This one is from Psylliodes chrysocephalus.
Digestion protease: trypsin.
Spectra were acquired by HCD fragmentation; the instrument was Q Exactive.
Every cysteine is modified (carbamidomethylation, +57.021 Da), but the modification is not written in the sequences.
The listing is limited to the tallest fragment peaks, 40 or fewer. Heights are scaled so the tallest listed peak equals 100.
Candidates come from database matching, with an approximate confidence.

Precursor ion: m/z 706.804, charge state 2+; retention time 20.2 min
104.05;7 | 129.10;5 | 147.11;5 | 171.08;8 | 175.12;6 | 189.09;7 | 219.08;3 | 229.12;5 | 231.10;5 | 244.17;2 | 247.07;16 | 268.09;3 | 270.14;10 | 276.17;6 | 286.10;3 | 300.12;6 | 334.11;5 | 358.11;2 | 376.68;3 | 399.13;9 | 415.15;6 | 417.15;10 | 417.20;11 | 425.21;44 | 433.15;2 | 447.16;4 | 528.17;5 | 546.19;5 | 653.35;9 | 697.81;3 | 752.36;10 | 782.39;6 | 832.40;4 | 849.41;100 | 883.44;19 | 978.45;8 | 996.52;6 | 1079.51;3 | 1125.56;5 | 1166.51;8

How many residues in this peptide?
The peptide is 12 residues long.

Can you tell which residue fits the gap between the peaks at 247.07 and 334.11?
With a residue mass of 87.03, serine (S) matches the gap of 87.04.

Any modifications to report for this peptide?
None to report.

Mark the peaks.
mz,ion
175.12,y1
276.17,y2
752.36,y6
376.68,y6++
849.41,y7
425.21,y7++
978.45,y8
1079.51,y9
1166.51,y10
247.07,b2
334.11,b3
417.15,b4-H2O
546.19,b5-H2O
219.08,a2
231.10,internal TE
433.15,internal DSTE
104.05,Imm-M

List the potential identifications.
MDSTEPPYSETR
Confidence: 99%
Probable second peptide in the scan: STVEITEGGINHR, charge 2, m/z 706.86; its peaks: b2 189.09, b4 417.20, y6 653.35, y7 782.39, y8 883.44, y9 996.52, y10 1125.56